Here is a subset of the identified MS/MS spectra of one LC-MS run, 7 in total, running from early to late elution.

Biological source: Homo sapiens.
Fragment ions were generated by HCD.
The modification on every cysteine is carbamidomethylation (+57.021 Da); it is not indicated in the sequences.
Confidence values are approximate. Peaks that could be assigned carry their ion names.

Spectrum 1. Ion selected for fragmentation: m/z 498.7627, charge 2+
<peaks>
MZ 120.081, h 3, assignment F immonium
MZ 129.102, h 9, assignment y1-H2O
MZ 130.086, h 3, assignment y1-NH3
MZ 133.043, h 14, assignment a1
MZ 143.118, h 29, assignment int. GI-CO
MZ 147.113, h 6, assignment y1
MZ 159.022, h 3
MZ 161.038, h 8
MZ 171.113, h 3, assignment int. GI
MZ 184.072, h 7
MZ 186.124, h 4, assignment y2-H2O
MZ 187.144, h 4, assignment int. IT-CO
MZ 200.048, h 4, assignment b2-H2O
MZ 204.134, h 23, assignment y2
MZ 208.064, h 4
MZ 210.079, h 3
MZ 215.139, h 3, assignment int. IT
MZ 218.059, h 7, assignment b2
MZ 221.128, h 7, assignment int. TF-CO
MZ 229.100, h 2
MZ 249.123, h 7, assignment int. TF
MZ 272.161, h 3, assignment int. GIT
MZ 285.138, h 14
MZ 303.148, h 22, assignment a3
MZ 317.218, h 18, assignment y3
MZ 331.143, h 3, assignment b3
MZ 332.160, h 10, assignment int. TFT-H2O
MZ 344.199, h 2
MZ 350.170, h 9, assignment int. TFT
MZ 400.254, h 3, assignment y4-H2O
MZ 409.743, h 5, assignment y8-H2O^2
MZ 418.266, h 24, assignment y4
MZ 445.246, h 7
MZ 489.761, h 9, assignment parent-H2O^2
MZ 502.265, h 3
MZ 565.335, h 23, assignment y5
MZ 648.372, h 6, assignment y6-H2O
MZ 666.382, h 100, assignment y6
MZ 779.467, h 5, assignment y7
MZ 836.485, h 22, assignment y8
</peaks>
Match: CGITFTLGK 0.99
Protein match: Mitochondrial enolase superfamily member 1 (ENOSF1, Q7L5Y1); Position in protein: 52-60; Species: Homo sapiens; Stretches of unproven order: none

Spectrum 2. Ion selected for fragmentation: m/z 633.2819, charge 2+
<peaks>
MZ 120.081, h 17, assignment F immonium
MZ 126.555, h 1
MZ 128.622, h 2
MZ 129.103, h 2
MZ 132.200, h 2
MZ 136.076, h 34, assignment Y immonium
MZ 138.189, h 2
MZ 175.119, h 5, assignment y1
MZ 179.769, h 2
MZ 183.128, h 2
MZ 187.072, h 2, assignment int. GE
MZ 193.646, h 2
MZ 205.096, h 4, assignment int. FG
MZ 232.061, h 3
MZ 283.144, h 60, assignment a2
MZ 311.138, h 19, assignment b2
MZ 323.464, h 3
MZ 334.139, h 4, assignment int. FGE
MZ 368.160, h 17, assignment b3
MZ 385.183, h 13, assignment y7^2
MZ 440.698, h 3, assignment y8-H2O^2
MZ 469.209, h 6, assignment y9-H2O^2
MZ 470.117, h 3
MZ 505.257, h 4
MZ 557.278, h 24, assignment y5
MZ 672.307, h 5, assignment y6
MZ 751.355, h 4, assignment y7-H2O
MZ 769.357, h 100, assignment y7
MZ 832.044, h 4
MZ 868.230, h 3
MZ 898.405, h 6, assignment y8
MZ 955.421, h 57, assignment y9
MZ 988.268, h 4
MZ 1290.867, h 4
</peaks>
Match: YFGEPDSTGHR 0.99
Protein match: Ectonucleotide pyrophosphatase/phosphodiesterase family member 7 (ENPP7, Q6UWV6); Position in protein: 194-204; Species: Homo sapiens; Stretches of unproven order: Y1-F2, S7-H10

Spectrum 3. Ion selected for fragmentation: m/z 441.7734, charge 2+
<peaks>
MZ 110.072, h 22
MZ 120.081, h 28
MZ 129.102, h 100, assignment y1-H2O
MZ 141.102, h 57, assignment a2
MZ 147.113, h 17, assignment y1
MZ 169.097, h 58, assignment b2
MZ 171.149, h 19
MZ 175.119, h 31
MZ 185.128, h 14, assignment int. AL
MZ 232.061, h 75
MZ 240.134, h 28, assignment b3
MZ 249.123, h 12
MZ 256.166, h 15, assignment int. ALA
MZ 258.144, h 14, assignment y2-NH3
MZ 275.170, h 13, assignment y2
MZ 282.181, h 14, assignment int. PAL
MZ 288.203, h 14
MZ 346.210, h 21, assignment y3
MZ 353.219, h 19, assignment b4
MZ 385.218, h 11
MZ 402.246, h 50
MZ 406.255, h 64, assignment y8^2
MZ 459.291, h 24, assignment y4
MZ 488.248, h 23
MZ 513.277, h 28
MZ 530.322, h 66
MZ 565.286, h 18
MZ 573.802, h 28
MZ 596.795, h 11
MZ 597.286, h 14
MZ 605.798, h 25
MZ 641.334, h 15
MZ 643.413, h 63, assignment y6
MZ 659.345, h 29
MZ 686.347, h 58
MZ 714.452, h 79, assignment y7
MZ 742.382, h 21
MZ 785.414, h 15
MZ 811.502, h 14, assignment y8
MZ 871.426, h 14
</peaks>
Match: APALALAQK 0.99
Protein match: Multifunctional protein CAD (CAD, P27708); Position in protein: 1513-1521; Species: Homo sapiens; Stretches of unproven order: none

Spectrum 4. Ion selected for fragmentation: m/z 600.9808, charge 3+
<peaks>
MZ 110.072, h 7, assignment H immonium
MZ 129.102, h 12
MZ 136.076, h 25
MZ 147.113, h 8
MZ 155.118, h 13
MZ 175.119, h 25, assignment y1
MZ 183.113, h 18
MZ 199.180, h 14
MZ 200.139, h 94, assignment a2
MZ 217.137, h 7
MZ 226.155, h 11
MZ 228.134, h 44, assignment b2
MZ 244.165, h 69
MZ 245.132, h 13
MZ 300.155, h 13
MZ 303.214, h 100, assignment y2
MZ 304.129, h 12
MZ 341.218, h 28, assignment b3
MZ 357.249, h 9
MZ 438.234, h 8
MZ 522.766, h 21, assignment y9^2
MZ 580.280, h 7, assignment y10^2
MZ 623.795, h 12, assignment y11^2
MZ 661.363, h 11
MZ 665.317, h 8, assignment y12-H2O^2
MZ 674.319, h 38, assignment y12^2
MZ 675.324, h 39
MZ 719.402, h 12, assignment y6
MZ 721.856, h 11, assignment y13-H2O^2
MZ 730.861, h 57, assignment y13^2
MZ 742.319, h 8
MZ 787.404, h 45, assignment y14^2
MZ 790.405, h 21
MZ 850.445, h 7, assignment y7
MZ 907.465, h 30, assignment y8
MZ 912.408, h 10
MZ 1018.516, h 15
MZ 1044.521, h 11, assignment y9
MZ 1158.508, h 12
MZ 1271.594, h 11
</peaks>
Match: NLIITSDHGMTTVDKR 0.99
Protein match: Ectonucleotide pyrophosphatase/phosphodiesterase family member 7 (ENPP7, Q6UWV6); Position in protein: 240-255; Species: Homo sapiens; Stretches of unproven order: N1-L2, T11-D14

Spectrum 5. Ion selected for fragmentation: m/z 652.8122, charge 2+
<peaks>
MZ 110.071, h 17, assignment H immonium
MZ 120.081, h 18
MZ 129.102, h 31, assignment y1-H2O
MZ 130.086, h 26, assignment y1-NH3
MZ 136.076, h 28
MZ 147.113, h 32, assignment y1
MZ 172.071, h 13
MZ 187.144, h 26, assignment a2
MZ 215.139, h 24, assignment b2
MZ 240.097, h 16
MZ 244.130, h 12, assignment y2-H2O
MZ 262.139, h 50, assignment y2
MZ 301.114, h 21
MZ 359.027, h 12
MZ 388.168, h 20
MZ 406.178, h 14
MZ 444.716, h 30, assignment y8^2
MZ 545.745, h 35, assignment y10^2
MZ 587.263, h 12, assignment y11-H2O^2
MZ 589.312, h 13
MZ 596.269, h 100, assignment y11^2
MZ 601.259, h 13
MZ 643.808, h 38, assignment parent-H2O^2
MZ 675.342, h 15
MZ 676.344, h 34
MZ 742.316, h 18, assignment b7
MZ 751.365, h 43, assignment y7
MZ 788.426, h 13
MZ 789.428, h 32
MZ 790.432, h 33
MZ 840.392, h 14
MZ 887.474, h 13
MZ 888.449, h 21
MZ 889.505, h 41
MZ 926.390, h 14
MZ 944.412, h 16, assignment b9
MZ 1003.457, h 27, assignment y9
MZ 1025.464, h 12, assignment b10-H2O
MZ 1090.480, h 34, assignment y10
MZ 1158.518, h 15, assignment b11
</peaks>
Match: ITSDHGMTTVDK 0.99
Protein match: Ectonucleotide pyrophosphatase/phosphodiesterase family member 7 (ENPP7, Q6UWV6); Position in protein: 243-254; Species: Homo sapiens; Stretches of unproven order: G6-M7

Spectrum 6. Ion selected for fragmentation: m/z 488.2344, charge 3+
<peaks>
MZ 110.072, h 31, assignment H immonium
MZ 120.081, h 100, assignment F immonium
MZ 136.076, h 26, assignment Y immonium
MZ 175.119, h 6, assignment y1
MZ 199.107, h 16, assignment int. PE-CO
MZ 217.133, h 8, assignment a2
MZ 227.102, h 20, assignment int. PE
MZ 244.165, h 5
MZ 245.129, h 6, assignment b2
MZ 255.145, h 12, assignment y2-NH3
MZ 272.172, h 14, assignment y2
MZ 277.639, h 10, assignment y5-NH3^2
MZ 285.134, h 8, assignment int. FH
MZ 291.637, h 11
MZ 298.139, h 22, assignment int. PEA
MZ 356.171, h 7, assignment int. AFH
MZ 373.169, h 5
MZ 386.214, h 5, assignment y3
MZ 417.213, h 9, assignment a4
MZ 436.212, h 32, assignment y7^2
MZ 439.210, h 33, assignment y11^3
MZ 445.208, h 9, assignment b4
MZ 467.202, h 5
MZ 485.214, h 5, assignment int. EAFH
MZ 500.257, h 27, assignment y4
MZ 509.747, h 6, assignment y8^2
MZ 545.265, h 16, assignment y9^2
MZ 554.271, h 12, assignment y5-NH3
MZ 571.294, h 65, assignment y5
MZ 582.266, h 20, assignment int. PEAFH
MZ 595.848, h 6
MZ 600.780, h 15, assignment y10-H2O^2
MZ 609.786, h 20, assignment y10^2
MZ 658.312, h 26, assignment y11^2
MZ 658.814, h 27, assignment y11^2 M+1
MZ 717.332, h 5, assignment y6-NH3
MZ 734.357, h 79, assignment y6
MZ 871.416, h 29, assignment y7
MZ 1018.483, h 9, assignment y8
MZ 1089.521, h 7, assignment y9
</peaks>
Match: FPEAFHYANNPR 0.99
Protein match: Ectonucleotide pyrophosphatase/phosphodiesterase family member 7 (ENPP7, Q6UWV6); Position in protein: 315-326; Species: Homo sapiens; Stretches of unproven order: none

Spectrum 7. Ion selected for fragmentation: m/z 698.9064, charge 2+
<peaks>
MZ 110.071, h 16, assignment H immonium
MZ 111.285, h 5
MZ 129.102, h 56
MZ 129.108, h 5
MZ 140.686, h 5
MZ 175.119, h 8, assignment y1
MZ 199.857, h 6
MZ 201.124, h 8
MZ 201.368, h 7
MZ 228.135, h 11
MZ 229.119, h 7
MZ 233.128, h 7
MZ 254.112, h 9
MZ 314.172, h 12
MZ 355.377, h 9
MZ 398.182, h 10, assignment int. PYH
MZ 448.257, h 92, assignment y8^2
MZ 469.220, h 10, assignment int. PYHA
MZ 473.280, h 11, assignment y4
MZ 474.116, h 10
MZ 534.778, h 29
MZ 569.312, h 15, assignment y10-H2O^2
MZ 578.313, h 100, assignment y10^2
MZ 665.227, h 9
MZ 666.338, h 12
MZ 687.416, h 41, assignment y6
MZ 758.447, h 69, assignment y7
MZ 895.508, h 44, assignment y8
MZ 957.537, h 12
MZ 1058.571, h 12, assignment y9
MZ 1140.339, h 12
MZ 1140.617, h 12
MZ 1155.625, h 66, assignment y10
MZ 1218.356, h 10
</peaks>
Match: KLPYHATLGIQR 0.99
Protein match: Ectonucleotide pyrophosphatase/phosphodiesterase family member 7 (ENPP7, Q6UWV6); Position in protein: 106-117; Species: Homo sapiens; Stretches of unproven order: K1-L2, T7-L8, G9-Q11